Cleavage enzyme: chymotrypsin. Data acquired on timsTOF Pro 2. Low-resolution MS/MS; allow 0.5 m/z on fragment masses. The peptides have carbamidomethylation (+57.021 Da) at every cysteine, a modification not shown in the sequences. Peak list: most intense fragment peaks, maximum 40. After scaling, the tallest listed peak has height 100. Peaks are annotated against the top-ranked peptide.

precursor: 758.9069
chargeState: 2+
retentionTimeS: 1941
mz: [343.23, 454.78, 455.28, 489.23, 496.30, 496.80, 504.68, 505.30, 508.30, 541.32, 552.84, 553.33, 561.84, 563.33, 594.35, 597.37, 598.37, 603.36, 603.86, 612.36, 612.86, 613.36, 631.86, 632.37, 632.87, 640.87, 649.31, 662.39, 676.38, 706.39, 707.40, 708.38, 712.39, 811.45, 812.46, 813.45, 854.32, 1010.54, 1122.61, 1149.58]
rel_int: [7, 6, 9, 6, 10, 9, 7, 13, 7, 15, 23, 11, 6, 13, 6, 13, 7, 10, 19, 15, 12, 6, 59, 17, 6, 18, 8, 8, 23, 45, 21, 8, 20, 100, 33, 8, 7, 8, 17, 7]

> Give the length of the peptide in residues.
The peptide is 14 residues long.

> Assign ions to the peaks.
454.78  b8^2
505.30  b9^2
508.30  y5
561.84  b10^2
597.37  b5
598.37  b5 iso1
612.36  b11^2
631.86  b12-H2O^2
640.87  b12^2
676.38  b13^2
706.39  y7
707.40  y7 iso1
712.39  b6
811.45  b7
812.46  b7 iso1
1122.61  b10

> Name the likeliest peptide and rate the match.
1. NVRQVDVPTLTGAF (99%)

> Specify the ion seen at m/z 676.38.
mz=676.38; ion=b13^2; description=the first 13 residues (NVRQVDVPTLTGA), charge 2+

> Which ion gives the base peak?
That's b7 at m/z 811.45, in other words the first 7 residues (NVRQVDV), charge 1+.

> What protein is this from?
ATP synthase F(1) complex subunit delta, mitochondrial (ATP5F1D, P30049), residues 54 to 67.

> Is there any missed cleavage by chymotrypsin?
Yes; the enzyme missed 1, after L10.